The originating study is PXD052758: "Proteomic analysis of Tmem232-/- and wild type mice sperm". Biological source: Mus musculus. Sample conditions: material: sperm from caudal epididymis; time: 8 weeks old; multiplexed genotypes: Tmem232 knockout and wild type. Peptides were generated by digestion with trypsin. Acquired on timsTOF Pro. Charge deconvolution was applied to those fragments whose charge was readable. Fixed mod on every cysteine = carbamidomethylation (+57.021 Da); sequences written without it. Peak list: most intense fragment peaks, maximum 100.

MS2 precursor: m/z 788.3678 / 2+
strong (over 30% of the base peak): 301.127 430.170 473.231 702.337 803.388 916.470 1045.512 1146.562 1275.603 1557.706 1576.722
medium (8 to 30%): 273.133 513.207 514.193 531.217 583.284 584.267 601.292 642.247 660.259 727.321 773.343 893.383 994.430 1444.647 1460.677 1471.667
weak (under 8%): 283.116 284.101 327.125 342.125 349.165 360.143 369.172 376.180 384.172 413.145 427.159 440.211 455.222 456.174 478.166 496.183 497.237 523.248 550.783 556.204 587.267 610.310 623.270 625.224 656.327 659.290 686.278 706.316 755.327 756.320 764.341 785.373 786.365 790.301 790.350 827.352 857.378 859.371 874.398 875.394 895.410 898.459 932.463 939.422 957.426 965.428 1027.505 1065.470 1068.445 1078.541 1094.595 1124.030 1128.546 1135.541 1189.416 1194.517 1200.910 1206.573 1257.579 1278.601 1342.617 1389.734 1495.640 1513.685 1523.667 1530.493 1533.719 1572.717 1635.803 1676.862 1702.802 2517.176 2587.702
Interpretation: NWETEITTQPDGGK
Confidence: 99%
Modifications: none
Molecular formula: C67H102N18O26
Calculated monoisotopic mass: 1574.7213 Da
Error: -0.1 ppm
Explained intensity: 69%
Bond coverage: 9 of 13
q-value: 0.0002
Protein's organism: Mus musculus
Observed mass: 1574.721 Da
Stretches of unproven order: N1-W2, D11-K14
Fragment ions: {"y8": 803.388, "y5": 473.231, "y9": 916.470, "y11": 1146.562, "b3": 430.170, "y7": 702.337, "y10": 1045.512, "y12": 1275.603, "b2": 301.127, "a2": 273.133, "b5-H2O": 642.247, "b5": 660.259, "b6": 773.343, "b4": 531.217, "b4-H2O": 513.207, "b4-NH3": 514.193, "y6-NH3": 584.267, "y6": 601.292, "y13-NH3": 1444.647, "y6-H2O": 583.284, "y11-H2O": 1128.546, "b6-NH3": 756.320, "b2-NH3": 284.101, "y8-NH3": 786.365, "b3-NH3": 413.145, "y12-H2O": 1257.579, "y5-H2O": 455.222, "b6-H2O": 755.327, "y10-H2O": 1027.505, "y8-H2O": 785.373, "b7": 874.398, "b8-H2O": 957.426, "y9-H2O": 898.459, "y4": 376.180, "b2-H2O": 283.116}